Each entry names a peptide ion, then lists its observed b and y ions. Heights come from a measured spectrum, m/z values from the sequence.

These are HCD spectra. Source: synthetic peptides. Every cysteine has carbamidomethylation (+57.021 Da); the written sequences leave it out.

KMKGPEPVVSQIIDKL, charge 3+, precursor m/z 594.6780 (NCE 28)
132.102:281 y_1
260.143:55 b_2
260.197:215 y_2
301.200:26 y_5++
336.181:152 b_6++
365.229:27 y_6++
375.224:277 y_3
384.707:342 b_7++
388.238:70 b_3
408.745:84 y_7++
434.241:1000 b_8++
445.259:25 b_4
458.279:64 y_8++
483.776:550 b_9++
488.308:414 y_4
527.292:165 b_10++
542.312:50 b_5
556.340:355 y_10++
591.321:333 b_11++
601.392:386 y_5
647.863:330 b_12++
671.354:412 b_6
697.898:26 y_13++
704.405:155 b_13++
729.451:163 y_6
761.919:263 b_14++
816.483:833 y_7
825.966:118 b_15++
827.466:186 y_15++
867.476:287 b_8
915.551:611 y_8
966.544:148 b_9
1014.619:91 y_9
1053.576:39 b_10
1111.672:140 y_10
1181.635:37 b_11

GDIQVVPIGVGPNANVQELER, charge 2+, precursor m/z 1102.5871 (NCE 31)
175.119:31 y_1
286.140:64 b_3
414.198:103 b_4
417.246:23 y_3
513.267:306 b_5
612.335:146 b_6
674.347:22 y_5
691.855:45 y_13++
709.388:22 b_7
773.415:21 y_6
796.923:203 y_15++
846.457:50 y_16++
887.458:32 y_7
1169.591:76 y_10
1226.612:309 y_11
1325.681:38 y_12
1382.702:190 y_13
1495.786:30 y_14
1592.839:1000 y_15
1691.907:109 y_16

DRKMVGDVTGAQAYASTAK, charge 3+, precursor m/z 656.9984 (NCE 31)
147.113:164 y_1
218.150:140 y_2
315.673:31 b_5++
319.198:162 y_3
320.669:58 y_6++
344.184:69 b_6++
400.230:39 b_3
401.697:601 b_7++
406.230:385 y_4
420.217:55 y_8++
451.232:216 b_8++
455.735:28 y_9++
477.267:470 y_5
484.246:30 y_10++
501.755:141 b_9++
530.266:200 b_10++
531.271:146 b_4
534.770:93 y_11++
565.785:148 b_11++
629.814:147 b_12++
630.339:239 b_5
640.330:695 y_6
665.333:119 b_13++
687.361:203 b_6
711.367:1000 y_7
746.864:36 b_14++
785.383:62 y_16++
802.388:681 b_7
839.426:485 y_8
901.456:229 b_8
910.463:212 y_9
967.484:613 y_10
1002.504:94 b_9
1059.525:85 b_10
1068.532:351 y_11
1130.562:141 b_11
1167.600:25 y_12
1258.621:15 b_12

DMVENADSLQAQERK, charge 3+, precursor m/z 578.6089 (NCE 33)
147.113:92 y_1
247.075:1000 b_2
303.214:167 y_2
346.143:130 b_3
380.209:27 y_6++
432.257:99 y_3
436.751:42 y_7++
475.186:11 b_4
480.267:222 y_8++
537.781:183 y_9++
560.315:207 y_4
573.299:284 y_10++
630.321:641 y_11++
631.352:489 y_5
694.842:902 y_12++
744.376:717 y_13++
759.411:517 y_6
872.495:187 y_7
959.527:325 y_8
1074.554:300 y_9
1145.591:141 y_10
1259.634:97 y_11

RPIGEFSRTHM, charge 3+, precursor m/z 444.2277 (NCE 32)
150.058:785 y_1
254.161:186 b_2
287.117:146 y_2
367.245:290 b_3
389.687:154 y_6++
424.267:568 b_4
472.259:552 b_8++
522.783:310 b_9++
553.309:1000 b_5
587.787:211 y_10++
591.312:995 b_10++
631.298:405 y_5
778.366:257 y_6
964.431:203 y_8

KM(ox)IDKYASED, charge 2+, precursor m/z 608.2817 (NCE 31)
134.045:219 y_1
263.087:255 y_2
276.138:272 b_2
350.119:389 y_3
389.222:213 b_3
421.157:103 y_4
433.726:168 b_7++
477.242:192 b_8++
504.249:366 b_4
541.763:406 b_9++
584.220:161 y_5
632.344:235 b_5
712.315:338 y_6
795.407:208 b_6
827.342:436 y_7
866.444:481 b_7
940.426:1000 y_8
953.476:151 b_8
1087.461:610 y_9

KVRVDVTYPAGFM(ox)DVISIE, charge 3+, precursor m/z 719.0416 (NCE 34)
148.060:1000 y_1
228.171:27 b_2
261.145:583 y_2
348.177:99 y_3
384.272:44 b_3
399.745:46 b_7++
461.261:50 y_4
481.277:228 b_8++
529.803:36 b_9++
565.322:194 b_10++
593.833:300 b_11++
598.367:146 b_5
667.367:443 b_12++
697.436:115 b_6
740.884:193 b_13++
798.398:805 b_14++
847.932:375 b_15++
904.474:66 b_16++
961.547:749 b_8
1004.532:36 b_18++
1129.636:192 b_10
1186.658:98 b_11